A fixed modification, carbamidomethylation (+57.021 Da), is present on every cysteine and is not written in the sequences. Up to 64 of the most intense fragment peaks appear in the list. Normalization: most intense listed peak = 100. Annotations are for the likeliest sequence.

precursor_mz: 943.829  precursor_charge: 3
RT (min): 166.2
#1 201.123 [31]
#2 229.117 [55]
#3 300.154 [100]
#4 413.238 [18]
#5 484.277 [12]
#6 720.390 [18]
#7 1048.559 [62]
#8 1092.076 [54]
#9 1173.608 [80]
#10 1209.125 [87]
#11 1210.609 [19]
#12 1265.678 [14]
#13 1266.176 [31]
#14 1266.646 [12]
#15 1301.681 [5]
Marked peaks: 201.123 is a2; 229.117 is b2; 300.154 is b3; 413.238 is b4; 484.277 is b5; 720.390 is y6; 1092.076 is y20(2+); 1173.608 is y21(2+); 1209.125 is y22(2+); 1265.678 is y23(2+); 1266.176 is y23(2+) iso1; 1266.646 is b13-H2O
Possible sequences:
  DLALAYSPGVAEPVREIGRDPELAYK | very likely
Mods: none | Calculated monoisotopic mass: 2828.4709 Da | Share of listed intensity explained: 86% | Cleavages seen: 6 of 25 | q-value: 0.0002 | From protein: NADP-dependent malic enzyme (maeB, Q88CU5) | Species: Pseudomonas putida | Measured neutral mass: 2828.465 Da | Stretches of unproven order: D1-L2, S7-D20, P21-K26

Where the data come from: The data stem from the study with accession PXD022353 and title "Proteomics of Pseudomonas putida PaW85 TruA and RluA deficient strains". Species of origin: Pseudomonas putida KT2440. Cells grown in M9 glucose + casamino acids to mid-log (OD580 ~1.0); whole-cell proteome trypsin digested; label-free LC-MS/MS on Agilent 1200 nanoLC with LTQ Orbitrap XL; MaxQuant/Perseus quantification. Experimental condition: strain: PaW85 (KT2440 isogenic); material: whole cells; genotype: truA deletion; medium: M9 glucose + casamino acids; time: mid-log phase. Enzyme used for proteolysis: trypsin. Tandem mass spectra were obtained on LTQ Orbitrap XL.